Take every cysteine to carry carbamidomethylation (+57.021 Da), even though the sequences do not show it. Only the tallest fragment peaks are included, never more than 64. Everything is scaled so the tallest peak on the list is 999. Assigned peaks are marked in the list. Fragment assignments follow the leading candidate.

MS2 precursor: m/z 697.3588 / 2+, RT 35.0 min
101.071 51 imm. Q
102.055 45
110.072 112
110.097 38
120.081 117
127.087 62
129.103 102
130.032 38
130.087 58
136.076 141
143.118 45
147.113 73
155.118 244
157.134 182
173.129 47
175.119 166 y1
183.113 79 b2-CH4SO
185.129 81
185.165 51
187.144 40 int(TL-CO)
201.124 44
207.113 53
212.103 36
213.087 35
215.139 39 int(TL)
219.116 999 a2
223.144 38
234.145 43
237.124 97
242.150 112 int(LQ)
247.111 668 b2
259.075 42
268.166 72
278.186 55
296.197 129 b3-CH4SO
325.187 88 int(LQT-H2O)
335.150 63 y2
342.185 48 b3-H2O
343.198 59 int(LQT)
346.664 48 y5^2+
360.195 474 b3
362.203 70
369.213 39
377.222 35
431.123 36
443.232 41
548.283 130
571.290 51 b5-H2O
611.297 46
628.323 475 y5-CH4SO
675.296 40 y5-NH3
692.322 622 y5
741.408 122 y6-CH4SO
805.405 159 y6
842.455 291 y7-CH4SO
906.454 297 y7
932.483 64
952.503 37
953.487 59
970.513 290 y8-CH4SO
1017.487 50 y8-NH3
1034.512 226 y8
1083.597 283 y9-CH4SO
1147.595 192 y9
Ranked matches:
  M(ox)VLQTLPLM(ox)CR (99%)
PTMs: oxidation on M1 and oxidation on M9
Elemental formula: C58H104N16O17S3
Calculated mass: 1392.6927 Da
Mass error: +7.4 ppm
Share of listed intensity explained: 71%
Cleavages seen: 7 of 10
Protein match: Avenin-like a1 (AVNLA, Q2A784)
Protein positions: 125-135
Species: Triticum aestivum
Residues whose order the peaks leave open: M1-V2, P7-M9

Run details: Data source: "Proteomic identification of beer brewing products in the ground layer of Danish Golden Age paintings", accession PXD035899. Canvas samples extracted in GuHCl/TCEP/CAA/Tris at 80°C, LysC then trypsin digestion, C18 stage-tip cleanup; nanoLC C18 77 min gradient, DDA on Q Exactive HF (pilot top12, main top10) or Q Exactive HF-X. Conditions of this sample: material: painting ground layer (canvas). The peptides result from digestion with trypsin. Acquired on Q Exactive HF with HCD.